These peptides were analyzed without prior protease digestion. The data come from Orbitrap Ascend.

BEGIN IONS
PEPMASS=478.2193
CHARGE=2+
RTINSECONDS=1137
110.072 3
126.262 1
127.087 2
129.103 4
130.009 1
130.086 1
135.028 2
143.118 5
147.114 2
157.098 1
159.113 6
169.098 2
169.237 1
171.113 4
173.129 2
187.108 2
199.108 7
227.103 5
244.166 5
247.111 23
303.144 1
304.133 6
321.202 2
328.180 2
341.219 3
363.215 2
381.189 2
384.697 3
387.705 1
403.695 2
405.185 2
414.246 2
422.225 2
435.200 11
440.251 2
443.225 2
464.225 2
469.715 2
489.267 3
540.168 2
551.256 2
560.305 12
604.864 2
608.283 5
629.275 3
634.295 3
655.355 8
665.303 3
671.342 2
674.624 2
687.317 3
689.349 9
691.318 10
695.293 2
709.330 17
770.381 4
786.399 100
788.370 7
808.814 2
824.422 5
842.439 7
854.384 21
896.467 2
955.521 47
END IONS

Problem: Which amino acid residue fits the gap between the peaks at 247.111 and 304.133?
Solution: Delta = 57.022; match: glycine (G) (residue mass 57.021).

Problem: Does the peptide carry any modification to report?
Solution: The answer is no.

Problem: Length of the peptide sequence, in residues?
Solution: 9 residues in total.

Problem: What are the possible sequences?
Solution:
* TPQHSTGPM (near certain)

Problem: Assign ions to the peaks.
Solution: imm(H) = 110.072, a2 = 171.113, b2 = 199.108, y2 = 247.111, y3 = 304.133, b8^2+ = 403.695, y4 = 405.185, b4 = 464.225, b5 = 551.256, internal PQHSTG = 608.283, y6 = 629.275, b6-H2O = 634.295, b7-H2O = 691.318, b7 = 709.330, b8-H2O = 788.370, y8 = 854.384
Apparently also in the isolation window: AVPEASASPK [z=2] - y1 = 147.114, y2 = 244.166, y5 = 489.267, y6 = 560.305, y7 = 689.349, y8 = 786.399